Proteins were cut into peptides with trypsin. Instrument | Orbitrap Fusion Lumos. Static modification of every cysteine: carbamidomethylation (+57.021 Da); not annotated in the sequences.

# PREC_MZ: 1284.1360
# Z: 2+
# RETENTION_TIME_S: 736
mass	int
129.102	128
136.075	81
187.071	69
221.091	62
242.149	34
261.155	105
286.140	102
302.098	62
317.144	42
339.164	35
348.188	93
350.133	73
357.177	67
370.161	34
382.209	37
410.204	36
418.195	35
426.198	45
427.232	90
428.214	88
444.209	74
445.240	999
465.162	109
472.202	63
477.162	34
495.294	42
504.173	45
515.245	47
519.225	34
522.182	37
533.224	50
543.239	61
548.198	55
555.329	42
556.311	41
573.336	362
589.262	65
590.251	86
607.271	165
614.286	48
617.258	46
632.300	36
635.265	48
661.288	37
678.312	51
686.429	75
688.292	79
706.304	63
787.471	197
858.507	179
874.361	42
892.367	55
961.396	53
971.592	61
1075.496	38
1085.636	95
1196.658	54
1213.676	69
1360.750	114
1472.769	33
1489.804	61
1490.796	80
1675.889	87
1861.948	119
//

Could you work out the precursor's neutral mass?
Using (m/z − 1.00728) × 2, the mass is 2566.257 Da.

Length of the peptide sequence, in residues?
It contains 24 residues.

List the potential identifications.
1) YGEDGLAGESVEFQNLATLKPSNK (99%)

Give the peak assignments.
{"y1-H2O": 129.102, "imm. Y": 136.075, "internal GE": 187.071, "b2": 221.091, "internal GLA": 242.149, "y2": 261.155, "internal DGL": 286.140, "internal GED": 302.098, "y3": 348.188, "b3": 350.133, "internal DGLA": 357.177, "y4-H2O": 427.232, "y4-NH3": 428.214, "y4": 445.240, "b4": 465.162, "b5-H2O": 504.173, "b5": 522.182, "y5-H2O": 555.329, "y5-NH3": 556.311, "y5": 573.336, "a6": 607.271, "b6-H2O": 617.258, "b6": 635.265, "a7": 678.312, "y6": 686.429, "b7-H2O": 688.292, "b7": 706.304, "y7": 787.471, "y8": 858.507, "b9-H2O": 874.361, "b9": 892.367, "b10-H2O": 961.396, "y9": 971.592, "y10": 1085.636, "y11-NH3": 1196.658, "y11": 1213.676, "y12": 1360.750, "y13-NH3": 1472.769, "y13": 1489.804, "y13 isotope": 1490.796, "y15": 1675.889, "y17": 1861.948}

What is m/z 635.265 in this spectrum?
m/z 635.265 is due to b6, that is, the first 6 residues (YGEDGL), charge 1+.

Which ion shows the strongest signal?
m/z 445.240 is identified as y4, representing the last 4 residues (PSNK), charge 1+.

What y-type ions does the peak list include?
y2, y3, y4, y5, y6, y7, y8, y9, y10, y11, y12, y13, y15 and y17.

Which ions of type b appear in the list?
b2, b3, b4, b5, b6, b7 and b9.